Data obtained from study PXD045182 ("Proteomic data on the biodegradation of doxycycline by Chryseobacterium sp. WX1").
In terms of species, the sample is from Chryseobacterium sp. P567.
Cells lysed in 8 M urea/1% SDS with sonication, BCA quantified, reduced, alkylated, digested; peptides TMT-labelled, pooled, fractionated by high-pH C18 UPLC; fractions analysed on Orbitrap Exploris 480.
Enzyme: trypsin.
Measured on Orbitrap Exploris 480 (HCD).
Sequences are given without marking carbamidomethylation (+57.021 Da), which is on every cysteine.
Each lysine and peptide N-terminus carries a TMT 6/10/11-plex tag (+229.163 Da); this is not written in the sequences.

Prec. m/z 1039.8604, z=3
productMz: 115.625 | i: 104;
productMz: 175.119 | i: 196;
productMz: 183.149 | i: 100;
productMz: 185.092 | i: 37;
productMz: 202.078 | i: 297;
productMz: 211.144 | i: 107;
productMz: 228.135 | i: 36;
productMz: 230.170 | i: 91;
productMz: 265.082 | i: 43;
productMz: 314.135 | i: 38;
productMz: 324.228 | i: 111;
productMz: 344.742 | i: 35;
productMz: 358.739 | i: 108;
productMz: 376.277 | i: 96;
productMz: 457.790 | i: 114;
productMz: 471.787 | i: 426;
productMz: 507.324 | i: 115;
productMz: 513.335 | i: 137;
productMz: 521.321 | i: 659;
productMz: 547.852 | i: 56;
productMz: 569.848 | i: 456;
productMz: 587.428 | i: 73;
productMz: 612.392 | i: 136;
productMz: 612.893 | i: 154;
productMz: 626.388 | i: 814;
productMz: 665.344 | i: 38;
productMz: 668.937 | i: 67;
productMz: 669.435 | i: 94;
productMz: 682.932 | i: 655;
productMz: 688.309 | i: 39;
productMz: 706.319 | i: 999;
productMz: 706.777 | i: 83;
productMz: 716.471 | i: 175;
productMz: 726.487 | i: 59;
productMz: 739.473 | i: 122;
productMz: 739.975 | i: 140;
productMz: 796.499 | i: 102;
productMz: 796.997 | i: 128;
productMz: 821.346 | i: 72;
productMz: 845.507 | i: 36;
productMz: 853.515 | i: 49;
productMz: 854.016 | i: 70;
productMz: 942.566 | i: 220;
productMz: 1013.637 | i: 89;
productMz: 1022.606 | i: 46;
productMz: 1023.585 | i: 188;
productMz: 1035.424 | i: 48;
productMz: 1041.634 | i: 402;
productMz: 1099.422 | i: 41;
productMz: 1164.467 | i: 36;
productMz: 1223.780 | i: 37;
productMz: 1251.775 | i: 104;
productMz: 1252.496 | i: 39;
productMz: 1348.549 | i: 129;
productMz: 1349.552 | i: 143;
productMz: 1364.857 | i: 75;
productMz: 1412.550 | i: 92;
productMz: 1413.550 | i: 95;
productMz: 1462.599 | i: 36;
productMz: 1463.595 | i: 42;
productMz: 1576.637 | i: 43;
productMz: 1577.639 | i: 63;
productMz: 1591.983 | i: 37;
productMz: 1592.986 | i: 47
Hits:
- KEPEVPILINNPSEM(+15.99)MDPSTMDR - 0.50
- KEPEVPILINNPSEMM(+15.99)DPSTMDR - 0.45
Protein match: Elongation factor 4 (lepA, A0A411DS79); Position in protein: 377-399; Precursor neutral mass: 3116.559 Da
Peaks accounted for (best match): y1+ at 175.119, y6+ at 706.319, y7+ at 821.346, y9+ at 1099.422, y12+ at 1412.550, y12++ at 706.777, b1+ at 587.428, b2+ at 716.471, b2++ at 358.739, b4+ at 942.566, b4++ at 471.787, b5+ at 1041.634, b5++ at 521.321, b6++ at 569.848, b7+ at 1251.775, b7++ at 626.388, b8+ at 1364.857, b8++ at 682.932, b9++ at 739.473, b10+ at 1591.983, b10++ at 796.499, b11++ at 853.515, y6-H2O+ at 688.309, y9-CH4SO+ at 1035.424, y10-CH4SO+ at 1164.467, y12-CH4SO+ at 1348.549, y13-CH4SO+ at 1462.599, y14-CH4SO+ at 1576.637, a5+ at 1013.637, a7+ at 1223.780, internal PI-CO at 183.149, internal PS at 185.092, internal PI at 211.144, internal IN at 228.135, internal PSE at 314.135, internal PIL at 324.228, tag ion at 230.170, b9++ iso1 at 739.975, b10++ iso1 at 796.997, b11++ iso1 at 854.016, y12-CH4SO+ iso1 at 1349.552, y12+ iso1 at 1413.550, y13-CH4SO+ iso1 at 1463.595, y14-CH4SO+ iso1 at 1577.639, b10+ iso1 at 1592.986